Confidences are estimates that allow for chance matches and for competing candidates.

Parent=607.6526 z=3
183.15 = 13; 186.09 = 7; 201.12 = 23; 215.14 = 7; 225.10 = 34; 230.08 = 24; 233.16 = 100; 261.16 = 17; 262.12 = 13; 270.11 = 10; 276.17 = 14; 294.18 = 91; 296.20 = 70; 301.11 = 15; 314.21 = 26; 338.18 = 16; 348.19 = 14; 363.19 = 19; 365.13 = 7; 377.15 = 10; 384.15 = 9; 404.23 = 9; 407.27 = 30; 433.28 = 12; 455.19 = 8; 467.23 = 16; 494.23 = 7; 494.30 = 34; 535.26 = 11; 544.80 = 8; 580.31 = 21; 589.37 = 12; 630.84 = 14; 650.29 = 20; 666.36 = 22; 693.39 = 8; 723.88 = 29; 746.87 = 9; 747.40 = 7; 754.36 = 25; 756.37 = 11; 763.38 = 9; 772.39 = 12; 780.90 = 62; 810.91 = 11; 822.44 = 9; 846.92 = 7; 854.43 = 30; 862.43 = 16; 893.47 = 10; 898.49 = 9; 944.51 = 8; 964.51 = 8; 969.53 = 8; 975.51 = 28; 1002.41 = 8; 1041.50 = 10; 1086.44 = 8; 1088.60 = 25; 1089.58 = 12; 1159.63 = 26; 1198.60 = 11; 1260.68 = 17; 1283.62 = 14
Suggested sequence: LFNDATALLDRIDSEK
Probability correct: 0.99
Modifications: none | Theoretical neutral mass: 1819.9316 Da | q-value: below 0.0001 | Protein match: Methionine synthase (metH, Q8KBD1) | Protein's organism: Chlorobaculum tepidum | Neutral mass: 1819.936 Da | Order not shown by the fragments: R11-D13, S14-K16
Annotated peaks:
183.15 = 13 (?); 186.09 = 7 (?); 201.12 = 23 (?); 215.14 = 7 (?); 225.10 = 34 (?); 230.08 = 24 (?); 233.16 = 100 (a2); 261.16 = 17 (b2); 262.12 = 13 (?); 270.11 = 10 (?); 276.17 = 14 (?); 294.18 = 91 (?); 296.20 = 70 (?); 301.11 = 15 (internal NDA); 314.21 = 26 (?); 338.18 = 16 (?); 348.19 = 14 (?); 363.19 = 19 (y3); 365.13 = 7 (?); 377.15 = 10 (internal FND); 384.15 = 9 (?); 404.23 = 9 (?); 407.27 = 30 (?); 433.28 = 12 (?); 455.19 = 8 (?); 467.23 = 16 (?); 494.23 = 7 (?); 494.30 = 34 (?); 535.26 = 11 (?); 544.80 = 8 (y9++); 580.31 = 21 (?); 589.37 = 12 (?); 630.84 = 14 (y11++); 650.29 = 20 (?); 666.36 = 22 (y12++); 693.39 = 8 (?); 723.88 = 29 (y13++); 746.87 = 9 (?); 747.40 = 7 (y6); 754.36 = 25 (?); 756.37 = 11 (?); 763.38 = 9 (?); 772.39 = 12 (?); 780.90 = 62 (y14++); 810.91 = 11 (?); 822.44 = 9 (?); 846.92 = 7 (?); 854.43 = 30 (y15++); 862.43 = 16 (y7); 893.47 = 10 (?); 898.49 = 9 (?); 944.51 = 8 (?); 964.51 = 8 (?); 969.53 = 8 (?); 975.51 = 28 (y8); 1002.41 = 8 (?); 1041.50 = 10 (?); 1086.44 = 8 (?); 1088.60 = 25 (y9); 1089.58 = 12 (?); 1159.63 = 26 (y10); 1198.60 = 11 (?); 1260.68 = 17 (y11); 1283.62 = 14 (?)

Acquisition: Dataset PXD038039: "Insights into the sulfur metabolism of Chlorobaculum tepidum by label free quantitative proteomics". The origin of the sample is Chlorobaculum tepidum TLS. Sample details: material: whole cell lysate; time: 40 hours post incubation. Protease for the digest: trypsin. Which fragmentation method? HCD.